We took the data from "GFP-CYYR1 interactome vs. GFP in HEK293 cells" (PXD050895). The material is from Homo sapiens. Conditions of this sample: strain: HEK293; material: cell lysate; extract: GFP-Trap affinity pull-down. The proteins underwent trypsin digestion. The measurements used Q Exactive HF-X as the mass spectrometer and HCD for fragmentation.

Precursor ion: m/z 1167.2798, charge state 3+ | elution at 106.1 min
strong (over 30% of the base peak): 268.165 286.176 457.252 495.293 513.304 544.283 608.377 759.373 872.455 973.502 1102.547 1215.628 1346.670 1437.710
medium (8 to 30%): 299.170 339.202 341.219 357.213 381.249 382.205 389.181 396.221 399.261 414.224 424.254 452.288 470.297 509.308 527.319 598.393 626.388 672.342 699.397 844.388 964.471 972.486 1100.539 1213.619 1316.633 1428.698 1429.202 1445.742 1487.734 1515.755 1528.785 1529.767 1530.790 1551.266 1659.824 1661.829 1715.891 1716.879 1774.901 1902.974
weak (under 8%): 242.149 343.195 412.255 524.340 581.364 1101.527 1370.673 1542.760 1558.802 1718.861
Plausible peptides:
1. AITIAGVPQSVTECVKQICLVMLETLSQSPQGR [0.99]
Modified residues: none; Calculated mass: 3498.8248 Da; Matched intensity: 69%; Backbone bonds with an ion: 19 of 32; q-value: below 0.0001; Species: Homo sapiens; Precursor neutral mass: 3498.818 Da; Residues the ladder does not order: A1-T3, P8-K16, P30-R33
Peak assignments: y26²⁺ (1437.710) | y7 (759.373) | y5 (544.283) | y4 (457.252) | b3 (286.176) | b7-H2O (608.377) | y9 (973.502) | y10 (1102.547) | y12 (1346.670) | b3-H2O (268.165) | y11 (1215.628) | y8 (872.455) | b4-H2O (381.249) | y6 (672.342) | b7 (626.388) | b6-H2O (509.308) | y28²⁺ (1515.755) | y15 (1661.829) | y26-NH3²⁺ (1429.202) | b6 (527.319) | b4 (399.261) | y17 (1902.974) | a7 (598.393) | y16 (1774.901) | y13 (1445.742) | b5 (470.297) | y13-NH3 (1428.698) | b5-H2O (452.288) | int IAGV (341.219) | int GVPQ (382.205) | y14 (1558.802) | int TIAG (343.195) | int QI (242.149) | y29-NH3²⁺ (1542.760)